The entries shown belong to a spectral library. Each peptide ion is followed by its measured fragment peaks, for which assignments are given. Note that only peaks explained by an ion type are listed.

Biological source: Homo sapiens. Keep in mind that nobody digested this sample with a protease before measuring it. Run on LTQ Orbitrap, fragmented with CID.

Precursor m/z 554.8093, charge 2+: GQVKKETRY
169.060 | 6 = b2-NH3
186.087 | 17 = b2
285.155 | 11 = b3
412.734 | 11 = y6^2+
439.230 | 63 = y3
462.269 | 29 = y7^2+
464.271 | 32 = b8^2+
541.345 | 9 = b5
545.808 | 40 = precursor-H2O^2+
568.272 | 40 = y4
652.378 | 14 = b6-H2O
670.389 | 21 = b6
696.367 | 100 = y5
824.462 | 46 = y6
923.531 | 20 = y7
Probability correct: 99%